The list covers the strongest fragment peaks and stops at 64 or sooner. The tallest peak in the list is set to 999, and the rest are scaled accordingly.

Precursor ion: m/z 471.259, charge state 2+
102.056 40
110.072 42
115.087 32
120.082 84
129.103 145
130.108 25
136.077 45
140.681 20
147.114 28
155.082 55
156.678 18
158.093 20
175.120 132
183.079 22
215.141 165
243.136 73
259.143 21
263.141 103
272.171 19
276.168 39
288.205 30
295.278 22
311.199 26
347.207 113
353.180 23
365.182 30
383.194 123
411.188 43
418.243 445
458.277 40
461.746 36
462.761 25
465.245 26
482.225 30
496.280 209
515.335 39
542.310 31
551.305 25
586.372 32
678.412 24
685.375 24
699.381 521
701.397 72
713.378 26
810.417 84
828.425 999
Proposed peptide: IED[Dehydrated]ALAATR - 0.85 or other - 0.15
Chemical formula: C40H68N12O14
Calculated mass: 940.4978 Da
Bond coverage: 7 of 8
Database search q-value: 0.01
Protein: Chaperonin GroEL (groEL, A0A8S0XW11)
Measured neutral mass: 940.503 Da
Order not fixed by the main ion series: D3-A4
Assigned peaks:
102.056 40 E immonium
110.072 42 ?
115.087 32 ?
120.082 84 ?
129.103 145 ?
130.108 25 ?
136.077 45 ?
140.681 20 ?
147.114 28 ?
155.082 55 ?
156.678 18 ?
158.093 20 y1-NH3
175.120 132 y1
183.079 22 ?
215.141 165 a2
243.136 73 b2
259.143 21 y2-NH3
263.141 103 ?
272.171 19 ?
276.168 39 y2
288.205 30 ?
295.278 22 ?
311.199 26 ?
347.207 113 y3
353.180 23 ?
365.182 30 ?
383.194 123 a4
411.188 43 b4
418.243 445 y4
458.277 40 ?
461.746 36 ?
462.761 25 ?
465.245 26 ?
482.225 30 ?
496.280 209 ?
515.335 39 ?
542.310 31 ?
551.305 25 ?
586.372 32 ?
678.412 24 ?
685.375 24 ?
699.381 521 y7
701.397 72 ?
713.378 26 ?
810.417 84 y8-H2O
828.425 999 y8

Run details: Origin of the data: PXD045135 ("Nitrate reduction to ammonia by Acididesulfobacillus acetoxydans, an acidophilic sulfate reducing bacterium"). Species of origin: Acididesulfobacillus acetoxydans. The sample: strain: DSM 29876; material: cells; medium: anoxic basal medium with glycerol and yeast extract; time: mid-exponential phase; treatment: nitrate as electron acceptor (20 mM nitrate). Digestion was done with trypsin. MS instrument: Orbitrap Exploris 480 | fragmentation: HCD.